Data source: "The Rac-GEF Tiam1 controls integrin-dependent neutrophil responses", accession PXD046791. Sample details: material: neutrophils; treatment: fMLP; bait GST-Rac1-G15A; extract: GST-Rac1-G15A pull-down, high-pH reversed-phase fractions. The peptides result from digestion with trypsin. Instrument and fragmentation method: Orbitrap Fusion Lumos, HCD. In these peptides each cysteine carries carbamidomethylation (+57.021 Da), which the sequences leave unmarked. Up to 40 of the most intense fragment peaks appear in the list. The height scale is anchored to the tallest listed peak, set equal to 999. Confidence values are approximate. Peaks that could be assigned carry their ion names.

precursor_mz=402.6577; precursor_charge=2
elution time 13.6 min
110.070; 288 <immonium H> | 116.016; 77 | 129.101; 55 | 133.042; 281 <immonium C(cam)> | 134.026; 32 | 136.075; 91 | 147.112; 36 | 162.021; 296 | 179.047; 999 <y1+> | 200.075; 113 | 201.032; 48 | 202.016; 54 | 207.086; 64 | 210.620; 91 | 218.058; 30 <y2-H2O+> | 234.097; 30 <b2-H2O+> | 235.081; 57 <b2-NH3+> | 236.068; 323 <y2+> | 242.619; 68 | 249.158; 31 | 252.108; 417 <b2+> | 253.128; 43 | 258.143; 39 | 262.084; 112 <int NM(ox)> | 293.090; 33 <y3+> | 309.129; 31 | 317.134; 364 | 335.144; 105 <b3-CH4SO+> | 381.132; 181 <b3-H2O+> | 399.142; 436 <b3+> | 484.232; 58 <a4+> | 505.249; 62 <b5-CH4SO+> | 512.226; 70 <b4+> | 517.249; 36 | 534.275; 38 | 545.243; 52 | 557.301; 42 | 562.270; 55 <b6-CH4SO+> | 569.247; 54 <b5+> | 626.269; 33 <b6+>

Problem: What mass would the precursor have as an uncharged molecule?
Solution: 803.301 Da, calculated as (m/z − 1.00728) × 2.

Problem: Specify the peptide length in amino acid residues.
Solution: The peptide has 7 residues.

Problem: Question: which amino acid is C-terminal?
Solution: Cysteine, C.

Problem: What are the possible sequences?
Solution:
#1 HNM(ox)LGGC (0.99)